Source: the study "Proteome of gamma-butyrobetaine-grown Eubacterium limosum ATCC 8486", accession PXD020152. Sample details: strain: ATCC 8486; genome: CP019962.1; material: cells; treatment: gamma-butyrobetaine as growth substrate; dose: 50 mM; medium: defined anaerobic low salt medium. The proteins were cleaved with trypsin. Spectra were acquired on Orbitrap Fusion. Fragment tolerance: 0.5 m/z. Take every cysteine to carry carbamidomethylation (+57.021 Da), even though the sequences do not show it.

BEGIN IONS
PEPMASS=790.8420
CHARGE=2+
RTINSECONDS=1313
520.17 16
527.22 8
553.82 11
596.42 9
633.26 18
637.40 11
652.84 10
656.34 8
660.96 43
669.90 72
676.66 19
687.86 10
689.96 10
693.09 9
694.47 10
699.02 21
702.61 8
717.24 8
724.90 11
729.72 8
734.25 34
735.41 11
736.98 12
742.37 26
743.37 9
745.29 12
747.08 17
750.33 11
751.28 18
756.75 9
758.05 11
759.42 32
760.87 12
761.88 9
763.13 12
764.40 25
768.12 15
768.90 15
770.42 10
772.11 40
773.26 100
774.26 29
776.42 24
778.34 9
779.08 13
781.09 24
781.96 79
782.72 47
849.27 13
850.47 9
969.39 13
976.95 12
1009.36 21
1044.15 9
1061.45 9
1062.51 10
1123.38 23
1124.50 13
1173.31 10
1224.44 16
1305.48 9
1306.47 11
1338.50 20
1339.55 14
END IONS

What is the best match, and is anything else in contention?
{"IENTNCDTLEDEK": 0.99}

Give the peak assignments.
y4 520.17; y5 +L 633.26; y6 +T 734.25; y7 +D 849.27; y8 +C 1009.36; y9 +N 1123.38; y10 +T 1224.44; y11 +N 1338.50; y11++ 669.90; b9 1061.45; b11 +ED 1305.48; y6-NH3 717.24; y11-H2O++ 660.96; p-H2O++ 781.96; y6 iso1 735.41; y7 iso1 850.47; y9 iso1 1124.50; y11 iso1 1339.55

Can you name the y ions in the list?
y4, y5, y6, y7, y8, y9, y10 and y11.

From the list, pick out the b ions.
b9 and b11.

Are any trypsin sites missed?
It has none.

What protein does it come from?
Zinc-ribbon domain-containing protein (PTZ04_06055, A0ABT5ULK7), residues 53 to 65.